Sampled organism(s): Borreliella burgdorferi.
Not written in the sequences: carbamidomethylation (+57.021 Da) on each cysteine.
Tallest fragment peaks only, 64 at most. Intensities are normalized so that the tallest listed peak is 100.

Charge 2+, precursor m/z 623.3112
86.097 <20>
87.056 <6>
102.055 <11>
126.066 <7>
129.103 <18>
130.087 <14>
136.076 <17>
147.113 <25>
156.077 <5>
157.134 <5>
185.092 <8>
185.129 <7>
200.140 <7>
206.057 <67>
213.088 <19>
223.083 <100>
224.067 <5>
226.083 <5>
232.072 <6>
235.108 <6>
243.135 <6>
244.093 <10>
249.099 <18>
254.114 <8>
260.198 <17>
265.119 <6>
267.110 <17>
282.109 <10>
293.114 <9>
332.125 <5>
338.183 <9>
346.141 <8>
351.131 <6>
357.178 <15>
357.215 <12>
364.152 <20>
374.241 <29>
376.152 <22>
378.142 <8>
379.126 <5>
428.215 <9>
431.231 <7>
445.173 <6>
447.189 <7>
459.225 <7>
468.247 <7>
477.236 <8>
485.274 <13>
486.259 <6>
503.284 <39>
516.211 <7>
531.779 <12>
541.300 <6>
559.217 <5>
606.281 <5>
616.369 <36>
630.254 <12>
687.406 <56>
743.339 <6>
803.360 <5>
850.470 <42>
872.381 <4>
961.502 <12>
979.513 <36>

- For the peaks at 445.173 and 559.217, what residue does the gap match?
  Difference 114.044, in line with asparagine (N) (residue mass 114.043).

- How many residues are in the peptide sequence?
  Its length is 10 residues.

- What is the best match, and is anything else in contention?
  [Acetyl]-E[Glu->pyro-Glu]YQNALNKNK [very likely, 90%]

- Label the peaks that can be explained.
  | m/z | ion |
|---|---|
| 147.113 | y1 |
| 86.097 | imm(L/I) |
| 129.103 | y1-H2O |
| 136.076 | imm(Y) |
| 130.087 | y1-NH3 |
| 630.254 | b5 |
| 87.056 | imm(N) |
| 445.173 | b3 |
| 743.339 | b6 |
| 559.217 | b4 |

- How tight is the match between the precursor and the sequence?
  Calculated m/z 623.3148 implies an error of -5.7 ppm.

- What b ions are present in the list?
  b3, b4, b5 and b6.

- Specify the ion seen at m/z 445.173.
  The ion b3 gives the peak at m/z 445.173; it corresponds to the first 3 residues (EYQ), charge 1+.